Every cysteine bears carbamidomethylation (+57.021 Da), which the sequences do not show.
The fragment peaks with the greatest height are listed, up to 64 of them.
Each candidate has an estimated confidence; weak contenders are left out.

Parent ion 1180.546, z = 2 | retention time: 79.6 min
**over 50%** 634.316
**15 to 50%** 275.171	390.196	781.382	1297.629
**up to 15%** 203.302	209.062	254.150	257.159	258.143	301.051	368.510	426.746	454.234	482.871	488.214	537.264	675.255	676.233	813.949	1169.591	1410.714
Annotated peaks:
mz,ion
275.171,y(2) +QK
390.196,y(3) +D
537.264,y(4) +F
634.316,y(5) +P
781.382,y(6) +F
1169.591,y(10)
1297.629,y(12) +GA
1410.714,y(13) +L
257.159,y(2)-H2O
258.143,y(2)-NH3
254.150,b(3)-H2O
675.255,b(6)-H2O
676.233,b(6)-NH3
488.214,int(PFDQ)
Top candidate: GTICNM(ox)GAELGATTSVFPFDQK
Conf.: 90%
Close rivals: none found
Monoisotopic mass: 2359.0824 Da; Organism: Nitrospira moscoviensis; Observed mass: 2359.077 Da

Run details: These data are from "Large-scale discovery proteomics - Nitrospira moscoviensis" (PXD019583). The sample was sourced from Nitrospira moscoviensis. The sample: run type: fraction series; strain: M-1; genome: NZ_CP011801.1; material: cells; medium: NOB mineral salts medium with nitrite; setting: membrane bioreactor, steady state; extract: soluble protein fraction, high pH reversed-phase fractionated; fraction: high pH fraction 6. Proteins were digested with trypsin. What were the spectra measured on? Q Exactive.